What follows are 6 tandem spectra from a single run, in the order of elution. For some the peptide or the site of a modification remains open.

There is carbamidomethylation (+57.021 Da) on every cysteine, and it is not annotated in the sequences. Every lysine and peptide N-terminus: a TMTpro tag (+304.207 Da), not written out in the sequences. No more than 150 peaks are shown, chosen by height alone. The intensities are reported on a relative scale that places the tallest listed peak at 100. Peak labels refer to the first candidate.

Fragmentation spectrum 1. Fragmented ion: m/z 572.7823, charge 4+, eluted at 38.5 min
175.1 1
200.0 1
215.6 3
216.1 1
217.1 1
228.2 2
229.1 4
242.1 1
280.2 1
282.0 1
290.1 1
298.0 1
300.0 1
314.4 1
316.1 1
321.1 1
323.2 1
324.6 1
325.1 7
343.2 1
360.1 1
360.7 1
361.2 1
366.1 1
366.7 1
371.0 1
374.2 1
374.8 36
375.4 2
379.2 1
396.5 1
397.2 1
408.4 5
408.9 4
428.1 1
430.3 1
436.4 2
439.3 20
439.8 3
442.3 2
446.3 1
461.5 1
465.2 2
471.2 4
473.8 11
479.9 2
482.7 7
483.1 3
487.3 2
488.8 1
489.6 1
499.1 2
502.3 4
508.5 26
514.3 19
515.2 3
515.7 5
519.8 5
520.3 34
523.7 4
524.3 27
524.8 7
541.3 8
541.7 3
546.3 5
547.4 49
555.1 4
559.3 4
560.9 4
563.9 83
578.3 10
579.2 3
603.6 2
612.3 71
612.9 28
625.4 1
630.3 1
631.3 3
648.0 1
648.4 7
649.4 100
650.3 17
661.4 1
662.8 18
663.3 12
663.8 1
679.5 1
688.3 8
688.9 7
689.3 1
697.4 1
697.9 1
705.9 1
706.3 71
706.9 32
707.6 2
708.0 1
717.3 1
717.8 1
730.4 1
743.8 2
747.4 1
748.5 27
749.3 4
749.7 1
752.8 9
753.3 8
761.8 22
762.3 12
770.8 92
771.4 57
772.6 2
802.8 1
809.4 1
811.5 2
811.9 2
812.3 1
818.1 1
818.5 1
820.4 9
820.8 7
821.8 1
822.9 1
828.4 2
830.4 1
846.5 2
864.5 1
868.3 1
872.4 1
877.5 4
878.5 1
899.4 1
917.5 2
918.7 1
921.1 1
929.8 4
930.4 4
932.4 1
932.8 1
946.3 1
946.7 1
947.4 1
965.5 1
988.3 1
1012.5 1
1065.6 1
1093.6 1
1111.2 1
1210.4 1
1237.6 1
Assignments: 215.6 = y(3)++ +VRR; 563.9 = y(9)++; 612.3 = y(10)++ +P; 662.8 = y(11)++ +T; 706.3 = y(12)++ +S; 770.8 = y(13)++ +E; 514.3 = y(13)+++; 820.4 = y(14)++ +V; 547.4 = y(14)+++; 578.3 = b(3) +TDG; 649.4 = b(4) +A; 748.5 = b(5) +V; 374.8 = b(5)++; 877.5 = b(6) +E; 439.3 = b(6)++; 761.8 = y(13)-H2O++; 508.5 = y(13)-H2O+++; 631.3 = b(4)-H2O; 579.2 = b(3) isotope; 650.3 = b(4) isotope; 749.3 = b(5) isotope; 878.5 = b(6) isotope
Putative peptide: TDGAVESTPEEHADDVRR 99%
Formula: C87[13C]7H151N27[15N]2O37
Explained intensity: 60%
Bond coverage: 8 of 17
Measured neutral mass: 2287.100 Da

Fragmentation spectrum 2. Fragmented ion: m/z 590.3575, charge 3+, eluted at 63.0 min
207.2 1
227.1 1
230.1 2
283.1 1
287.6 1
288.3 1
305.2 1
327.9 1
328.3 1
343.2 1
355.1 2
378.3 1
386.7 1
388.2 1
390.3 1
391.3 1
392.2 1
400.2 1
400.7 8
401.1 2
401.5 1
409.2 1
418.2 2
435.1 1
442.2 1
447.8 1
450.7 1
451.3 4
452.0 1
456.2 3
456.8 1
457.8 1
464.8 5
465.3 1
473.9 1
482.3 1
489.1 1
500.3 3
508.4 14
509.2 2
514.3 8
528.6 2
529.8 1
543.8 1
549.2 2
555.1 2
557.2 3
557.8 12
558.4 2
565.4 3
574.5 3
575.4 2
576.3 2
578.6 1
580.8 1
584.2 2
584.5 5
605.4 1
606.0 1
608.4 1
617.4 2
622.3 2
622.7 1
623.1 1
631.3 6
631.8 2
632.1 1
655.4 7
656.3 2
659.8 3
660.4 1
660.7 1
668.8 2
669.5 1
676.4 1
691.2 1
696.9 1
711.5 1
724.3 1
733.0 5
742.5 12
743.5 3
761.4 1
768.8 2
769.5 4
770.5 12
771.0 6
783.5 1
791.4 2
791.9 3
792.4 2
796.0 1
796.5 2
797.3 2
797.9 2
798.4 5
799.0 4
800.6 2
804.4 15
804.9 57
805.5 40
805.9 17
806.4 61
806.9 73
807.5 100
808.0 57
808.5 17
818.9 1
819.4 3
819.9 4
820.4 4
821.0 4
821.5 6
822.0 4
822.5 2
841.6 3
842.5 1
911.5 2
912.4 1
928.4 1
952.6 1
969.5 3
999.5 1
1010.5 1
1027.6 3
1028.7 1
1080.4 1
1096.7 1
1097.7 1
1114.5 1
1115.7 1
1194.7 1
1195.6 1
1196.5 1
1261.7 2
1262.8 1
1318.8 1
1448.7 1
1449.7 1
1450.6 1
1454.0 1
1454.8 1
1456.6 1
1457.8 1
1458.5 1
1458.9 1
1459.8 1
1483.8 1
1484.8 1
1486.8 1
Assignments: 451.3 = y(1) +K; 508.4 = y(2) +G; 655.4 = y(3) +F; 742.5 = y(4) +S; 841.6 = y(5) +V; 969.5 = y(6) +Q; 574.5 = b(2) +LR; 800.6 = b(4) +PE; 400.7 = b(4)++; 464.8 = b(5)++ +Q; 1027.6 = b(6) +V; 514.3 = b(6)++; 557.8 = b(7)++ +S; 631.3 = b(8)++ +F; 659.8 = b(9)++ +G; 911.5 = b(5)-NH3; 584.5 = prec-H2O+++; 509.2 = y(2) isotope; 656.3 = y(3) isotope; 743.5 = y(4) isotope; 842.5 = y(5) isotope; 912.4 = b(5)-NH3 isotope; 1028.7 = b(6) isotope
Putative peptide: LRPEQVSFGK 90%
Formula: C68[13C]14H135N17[15N]4O21
Explained intensity: 15%
Bond coverage: 7 of 9
Measured neutral mass: 1768.051 Da

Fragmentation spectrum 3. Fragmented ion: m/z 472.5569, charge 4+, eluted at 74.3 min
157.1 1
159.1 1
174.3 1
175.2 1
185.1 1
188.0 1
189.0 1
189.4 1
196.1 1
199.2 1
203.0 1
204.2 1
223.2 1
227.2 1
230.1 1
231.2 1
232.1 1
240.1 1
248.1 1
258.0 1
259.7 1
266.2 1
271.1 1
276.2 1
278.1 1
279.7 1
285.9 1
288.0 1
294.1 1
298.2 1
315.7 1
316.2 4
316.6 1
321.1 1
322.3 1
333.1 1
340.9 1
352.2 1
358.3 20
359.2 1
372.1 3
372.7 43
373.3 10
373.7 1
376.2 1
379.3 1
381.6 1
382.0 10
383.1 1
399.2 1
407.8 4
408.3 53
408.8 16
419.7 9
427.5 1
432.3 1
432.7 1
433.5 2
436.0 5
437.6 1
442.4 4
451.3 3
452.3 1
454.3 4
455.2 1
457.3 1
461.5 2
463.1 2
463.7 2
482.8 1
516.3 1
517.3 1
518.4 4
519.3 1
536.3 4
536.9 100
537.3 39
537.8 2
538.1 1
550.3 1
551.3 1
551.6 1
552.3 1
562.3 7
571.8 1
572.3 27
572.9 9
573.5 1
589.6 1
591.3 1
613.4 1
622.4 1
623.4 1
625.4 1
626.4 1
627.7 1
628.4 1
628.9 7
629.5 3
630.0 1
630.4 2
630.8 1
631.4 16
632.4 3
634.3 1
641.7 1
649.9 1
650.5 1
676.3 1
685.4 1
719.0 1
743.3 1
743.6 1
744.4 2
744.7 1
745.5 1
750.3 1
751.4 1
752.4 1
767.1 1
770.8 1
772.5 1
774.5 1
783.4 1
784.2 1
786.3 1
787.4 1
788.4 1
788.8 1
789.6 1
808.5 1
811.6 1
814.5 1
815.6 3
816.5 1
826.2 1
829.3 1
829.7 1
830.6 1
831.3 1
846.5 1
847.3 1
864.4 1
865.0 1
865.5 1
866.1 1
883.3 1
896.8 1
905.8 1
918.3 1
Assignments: 451.3 = y(1) +K; 536.9 = y(7)++; 358.3 = y(7)+++; 572.3 = y(8)++ +A; 382.0 = y(8)+++; 628.9 = y(9)++ +L; 419.7 = y(9)+++; 518.4 = b(3) +AAA; 631.4 = b(4) +L; 372.7 = b(5)++ +L; 815.6 = b(6) +A; 408.3 = b(6)++; 433.5 = y(1)-H2O; 452.3 = y(1) isotope; 519.3 = b(3) isotope; 632.4 = b(4) isotope; 816.5 = b(6) isotope
Putative peptide: AAALLAPIRPSAK 90%
Formula: C74[13C]14H153N19[15N]4O21
Explained intensity: 64%
Bond coverage: 5 of 12
Measured neutral mass: 1886.198 Da

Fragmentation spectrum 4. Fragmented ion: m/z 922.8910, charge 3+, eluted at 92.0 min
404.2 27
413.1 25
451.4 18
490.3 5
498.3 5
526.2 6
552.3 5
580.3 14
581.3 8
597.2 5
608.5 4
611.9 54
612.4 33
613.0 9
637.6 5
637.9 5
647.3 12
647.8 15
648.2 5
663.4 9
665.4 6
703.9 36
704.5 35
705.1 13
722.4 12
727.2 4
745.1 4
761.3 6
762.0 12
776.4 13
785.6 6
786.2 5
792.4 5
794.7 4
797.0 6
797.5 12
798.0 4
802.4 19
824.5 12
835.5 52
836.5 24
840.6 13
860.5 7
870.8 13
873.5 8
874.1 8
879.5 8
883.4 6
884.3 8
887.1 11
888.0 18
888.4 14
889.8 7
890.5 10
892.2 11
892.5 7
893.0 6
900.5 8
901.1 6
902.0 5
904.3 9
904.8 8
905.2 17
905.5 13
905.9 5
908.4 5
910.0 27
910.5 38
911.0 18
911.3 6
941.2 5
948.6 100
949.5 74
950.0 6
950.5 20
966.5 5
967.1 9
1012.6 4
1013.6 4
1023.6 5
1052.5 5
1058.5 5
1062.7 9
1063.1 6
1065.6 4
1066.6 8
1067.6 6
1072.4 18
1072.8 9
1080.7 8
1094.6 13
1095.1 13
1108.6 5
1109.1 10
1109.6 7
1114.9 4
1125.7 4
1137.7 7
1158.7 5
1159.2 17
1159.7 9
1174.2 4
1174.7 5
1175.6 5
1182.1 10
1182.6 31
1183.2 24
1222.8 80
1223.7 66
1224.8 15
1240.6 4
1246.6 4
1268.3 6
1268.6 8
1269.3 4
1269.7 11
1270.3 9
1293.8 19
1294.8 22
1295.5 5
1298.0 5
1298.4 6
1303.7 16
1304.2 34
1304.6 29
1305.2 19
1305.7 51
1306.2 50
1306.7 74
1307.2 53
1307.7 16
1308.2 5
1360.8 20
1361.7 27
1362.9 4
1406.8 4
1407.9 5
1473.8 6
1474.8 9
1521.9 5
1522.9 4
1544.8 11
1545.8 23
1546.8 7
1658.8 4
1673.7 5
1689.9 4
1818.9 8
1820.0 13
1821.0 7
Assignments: 451.4 = y(1) +K; 580.3 = y(2) +E; 1012.6 = y(3) +K; 1125.7 = y(4) +L; 1222.8 = y(5) +P; 611.9 = y(5)++; 1293.8 = y(6) +A; 1406.8 = y(7) +I; 703.9 = y(7)++; 1521.9 = y(8) +D; 797.5 = y(9)++ +A; 1818.9 = y(11) +PE; 910.5 = y(11)++; 967.1 = y(12)++ +I; 1109.1 = y(16)++; 1182.6 = y(17)++ +F; 404.2 = b(1) +V; 608.5 = b(3) +FG; 665.4 = b(4) +G; 722.4 = b(5) +G; 835.5 = b(6) +I; 948.6 = b(7) +I; 1174.7 = b(9) +PE; 1360.8 = b(11) +AD; 1473.8 = b(12) +I; 1544.8 = b(13) +A; 1094.6 = b(16)++ +PLK; 1158.7 = b(17)++ +E; 647.3 = b(4)-H2O or y(6)++; 836.5 = b(6) isotope; 949.5 = b(7) isotope; 1223.7 = y(5) isotope; 1522.9 = y(8) isotope
Putative peptide: VFGGGIIPEADIAPLKEK 99%
Formula: C110[13C]21H215N23[15N]6O34
Explained intensity: 37%
Bond coverage: 16 of 17
Measured neutral mass: 2765.651 Da

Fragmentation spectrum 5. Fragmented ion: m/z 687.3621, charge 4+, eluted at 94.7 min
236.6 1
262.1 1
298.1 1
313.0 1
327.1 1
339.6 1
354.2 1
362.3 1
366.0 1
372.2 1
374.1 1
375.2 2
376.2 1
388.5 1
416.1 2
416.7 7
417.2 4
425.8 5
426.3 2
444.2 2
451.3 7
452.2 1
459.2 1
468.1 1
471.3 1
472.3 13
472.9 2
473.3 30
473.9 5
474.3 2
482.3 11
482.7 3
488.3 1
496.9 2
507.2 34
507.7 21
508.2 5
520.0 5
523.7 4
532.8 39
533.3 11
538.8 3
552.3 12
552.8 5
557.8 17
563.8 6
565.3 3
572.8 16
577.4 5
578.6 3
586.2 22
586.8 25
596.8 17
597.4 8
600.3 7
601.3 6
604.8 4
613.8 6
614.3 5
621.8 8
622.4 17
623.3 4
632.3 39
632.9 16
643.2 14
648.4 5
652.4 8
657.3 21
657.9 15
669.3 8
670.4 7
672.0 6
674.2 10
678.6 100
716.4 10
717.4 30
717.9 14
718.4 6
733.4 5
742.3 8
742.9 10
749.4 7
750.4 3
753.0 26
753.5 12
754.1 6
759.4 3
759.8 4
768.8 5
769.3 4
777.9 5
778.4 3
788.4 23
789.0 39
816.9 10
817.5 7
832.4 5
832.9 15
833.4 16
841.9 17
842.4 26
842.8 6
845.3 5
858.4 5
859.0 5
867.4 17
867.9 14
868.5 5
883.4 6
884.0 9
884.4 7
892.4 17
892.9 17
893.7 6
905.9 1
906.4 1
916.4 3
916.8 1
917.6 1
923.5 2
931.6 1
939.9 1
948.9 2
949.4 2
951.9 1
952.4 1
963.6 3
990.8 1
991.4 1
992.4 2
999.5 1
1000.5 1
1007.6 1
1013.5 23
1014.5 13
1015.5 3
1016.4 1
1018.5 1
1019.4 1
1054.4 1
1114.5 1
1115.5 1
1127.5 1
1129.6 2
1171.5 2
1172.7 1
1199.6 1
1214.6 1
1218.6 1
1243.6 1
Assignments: 375.2 = y(3) +ISR; 472.3 = y(4) +P; 716.4 = y(6) +DE; 845.3 = y(7) +E; 916.4 = y(8) +A; 1013.5 = y(9) +P; 507.2 = y(9)++; 557.8 = y(10)++ +T; 621.8 = y(12)++ +AG; 657.3 = y(13)++ +A; 742.9 = y(15)++ +VA; 777.9 = y(16)++ +A; 842.4 = y(18)++ +GA; 892.4 = y(19)++ +T; 565.3 = b(2) +EM; 678.6 = b(3) +L; 749.4 = b(4) +A; 963.6 = b(6) +TL; 532.8 = b(7)++ +T; 632.3 = b(10)++ +GAA; 717.4 = b(12)++ +VA; 753.0 = b(13)++ +A; 788.4 = b(14)++ +A; 816.9 = b(15)++ +G; 867.4 = b(16)++ +T; 832.4 = b(5)-H2O; 750.4 = b(4) isotope; 1014.5 = y(9) isotope
Putative peptide: EMLATLTGAAVAAAGTPAEDEPISR 99%
Formula: C111[13C]7H197N29[15N]2O41S
Explained intensity: 43%
Bond coverage: 17 of 24
Measured neutral mass: 2745.419 Da

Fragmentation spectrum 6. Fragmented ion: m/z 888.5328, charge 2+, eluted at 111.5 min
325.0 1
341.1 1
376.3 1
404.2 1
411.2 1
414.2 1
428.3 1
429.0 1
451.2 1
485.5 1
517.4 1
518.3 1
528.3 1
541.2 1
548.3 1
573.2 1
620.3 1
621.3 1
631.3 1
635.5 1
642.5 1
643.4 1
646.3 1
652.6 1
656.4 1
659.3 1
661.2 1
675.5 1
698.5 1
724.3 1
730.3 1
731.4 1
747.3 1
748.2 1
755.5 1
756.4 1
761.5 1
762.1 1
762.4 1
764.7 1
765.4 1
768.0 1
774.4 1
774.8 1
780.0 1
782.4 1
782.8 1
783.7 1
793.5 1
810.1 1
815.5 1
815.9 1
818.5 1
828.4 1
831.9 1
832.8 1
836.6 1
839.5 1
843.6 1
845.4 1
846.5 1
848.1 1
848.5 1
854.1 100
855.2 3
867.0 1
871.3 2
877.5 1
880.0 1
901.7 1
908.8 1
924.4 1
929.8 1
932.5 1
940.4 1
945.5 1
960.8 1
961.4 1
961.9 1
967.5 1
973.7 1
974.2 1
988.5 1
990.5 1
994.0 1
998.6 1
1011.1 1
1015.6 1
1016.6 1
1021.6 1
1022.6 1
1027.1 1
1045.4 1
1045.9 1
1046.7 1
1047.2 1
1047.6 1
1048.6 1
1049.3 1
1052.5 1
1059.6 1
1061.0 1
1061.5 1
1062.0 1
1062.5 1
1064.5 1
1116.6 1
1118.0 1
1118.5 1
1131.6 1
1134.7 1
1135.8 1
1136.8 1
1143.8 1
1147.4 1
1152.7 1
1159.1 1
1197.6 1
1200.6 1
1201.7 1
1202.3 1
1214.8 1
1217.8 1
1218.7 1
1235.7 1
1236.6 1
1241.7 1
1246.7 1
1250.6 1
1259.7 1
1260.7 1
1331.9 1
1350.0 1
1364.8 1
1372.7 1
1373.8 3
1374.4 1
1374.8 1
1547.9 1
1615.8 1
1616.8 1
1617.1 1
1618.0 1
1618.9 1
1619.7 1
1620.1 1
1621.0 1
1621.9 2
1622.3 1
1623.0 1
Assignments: no ion series assigned
Putative peptide: VLEDFLLTLPGVR 60%
Measured neutral mass: 1775.051 Da

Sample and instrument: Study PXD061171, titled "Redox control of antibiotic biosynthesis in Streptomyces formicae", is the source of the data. Derived from Streptomyces formicae. Recorded for this sample: material: whole-cell biomass; medium: SFM agar; time: 5 days growth. The peptides come from proteins digested with trypsin. Acquisition: CID on Orbitrap Eclipse. Fragment tolerance: 0.5 m/z.